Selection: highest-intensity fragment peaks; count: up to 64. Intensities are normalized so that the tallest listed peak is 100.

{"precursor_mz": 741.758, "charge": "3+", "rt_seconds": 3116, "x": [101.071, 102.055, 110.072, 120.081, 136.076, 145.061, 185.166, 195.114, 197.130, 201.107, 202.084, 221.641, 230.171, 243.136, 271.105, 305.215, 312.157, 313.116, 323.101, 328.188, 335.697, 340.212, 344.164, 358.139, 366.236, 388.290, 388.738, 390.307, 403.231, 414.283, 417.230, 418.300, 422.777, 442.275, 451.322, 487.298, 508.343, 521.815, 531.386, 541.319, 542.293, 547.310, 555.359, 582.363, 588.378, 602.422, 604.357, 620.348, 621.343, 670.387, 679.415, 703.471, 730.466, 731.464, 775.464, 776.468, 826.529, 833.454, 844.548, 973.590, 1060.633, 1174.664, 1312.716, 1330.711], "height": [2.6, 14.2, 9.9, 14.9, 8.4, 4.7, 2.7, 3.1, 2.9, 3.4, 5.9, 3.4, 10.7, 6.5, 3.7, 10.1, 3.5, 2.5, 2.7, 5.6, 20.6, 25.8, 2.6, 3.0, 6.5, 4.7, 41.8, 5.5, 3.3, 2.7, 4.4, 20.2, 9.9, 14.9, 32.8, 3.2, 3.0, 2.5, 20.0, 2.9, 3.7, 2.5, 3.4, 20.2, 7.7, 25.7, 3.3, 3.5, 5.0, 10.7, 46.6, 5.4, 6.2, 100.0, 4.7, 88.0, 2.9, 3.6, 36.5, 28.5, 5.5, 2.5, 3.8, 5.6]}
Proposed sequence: (+304.21)-IIAELESGGSSVPPMK(+304.21)
Conf.: confident
Molecular formula: C86[13C]14H169N19[15N]4O30S | Theoretical neutral mass: 2222.2478 Da | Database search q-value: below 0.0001 | Source protein: SRC kinase signaling inhibitor 1 (Srcin1, Q9QWI6) | Taxon: Mus musculus
What each peak is: {"451.32": "y(1)", "582.36": "y(2)", "679.42": "y(3)", "340.21": "y(3)++", "776.47": "y(4)", "388.74": "y(4)++", "418.30": "b(1)", "531.39": "b(2)", "602.42": "b(3)", "731.46": "b(4)", "844.55": "b(5)", "973.59": "b(6)", "1060.63": "b(7)", "1174.66": "b(9)", "1330.71": "b(11)-H2O", "390.31": "a(1)", "703.47": "a(4)", "145.06": "internal SG", "195.11": "internal PP", "197.13": "internal VP", "202.08": "internal SGG", "243.14": "internal EL", "102.06": "immonium E", "305.22": "intact tag"}

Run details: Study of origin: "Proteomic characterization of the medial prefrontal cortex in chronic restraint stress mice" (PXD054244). Taxon: Mus musculus. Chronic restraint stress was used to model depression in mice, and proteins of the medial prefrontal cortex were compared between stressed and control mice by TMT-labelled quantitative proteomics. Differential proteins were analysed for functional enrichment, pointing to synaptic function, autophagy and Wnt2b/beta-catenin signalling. Experimental condition: material: medial prefrontal cortex. The digest was prepared with trypsin. Mass spectrometer used: Orbitrap Fusion Lumos.